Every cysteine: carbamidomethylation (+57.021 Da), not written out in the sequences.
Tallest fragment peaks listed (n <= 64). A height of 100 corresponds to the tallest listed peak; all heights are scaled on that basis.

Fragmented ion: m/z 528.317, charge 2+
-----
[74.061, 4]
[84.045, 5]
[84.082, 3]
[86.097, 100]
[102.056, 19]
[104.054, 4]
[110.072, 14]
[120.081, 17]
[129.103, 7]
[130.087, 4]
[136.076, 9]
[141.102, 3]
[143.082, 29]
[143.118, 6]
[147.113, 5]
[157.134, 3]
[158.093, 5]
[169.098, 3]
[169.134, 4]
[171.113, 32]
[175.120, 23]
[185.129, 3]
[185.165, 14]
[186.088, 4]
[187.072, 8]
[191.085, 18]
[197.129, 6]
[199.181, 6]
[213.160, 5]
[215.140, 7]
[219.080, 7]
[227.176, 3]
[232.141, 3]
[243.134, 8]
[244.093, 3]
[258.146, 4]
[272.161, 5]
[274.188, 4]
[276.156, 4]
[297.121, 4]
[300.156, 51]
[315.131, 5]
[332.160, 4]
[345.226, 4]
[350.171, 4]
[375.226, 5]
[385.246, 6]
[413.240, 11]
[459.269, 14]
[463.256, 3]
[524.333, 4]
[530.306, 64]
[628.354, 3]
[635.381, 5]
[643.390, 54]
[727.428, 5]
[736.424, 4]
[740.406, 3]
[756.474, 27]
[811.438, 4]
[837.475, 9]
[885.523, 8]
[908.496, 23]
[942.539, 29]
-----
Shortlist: {"LGELIANAVR": "99%"}
Modifications: none | Theoretical neutral mass: 1054.6135 Da | Backbone bonds with an ion: 9 of 9 | Protein match: Gas vesicle synthesis protein GvpL/GvpF (SRIMR7_32510, A0ABY3ZAT2) | Position in protein: 154-163 | Taxon: Streptomyces rimosus | Measured neutral mass: 1054.619 Da | Order not shown by the fragments: none
Fragment annotation: L/I immonium (86.097), y5 (530.306), y6 (643.390), b3 (300.156), b2 (171.113), y9 (942.539), y7 (756.474), y1 (175.120), E immonium (102.056), y4 (459.269), b4 (413.240), int(GE) (187.072), int(EL) (243.134), y8 (885.523), int(EL-28) (215.140), a2 (143.118), a4 (385.246), int(LI-28) (199.181), E-18 immonium (84.045), y1-17 (158.093), a3 (272.161), y3 (345.226), y2 (274.188), int(AN) (186.088), y9-17^2+ (463.256), int(IA) (185.129), int(IA-28) (157.134), int(LI) (227.176)

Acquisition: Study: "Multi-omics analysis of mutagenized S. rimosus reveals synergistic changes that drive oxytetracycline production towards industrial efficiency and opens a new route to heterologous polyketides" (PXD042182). Source species: Streptomyces rimosus subsp. rimosus. Sample conditions: material: cells. Protease for the digest: trypsin. Mass spectrometer: Q Exactive HF. Fragments with a clear isotope pattern were recalculated as singly charged ions.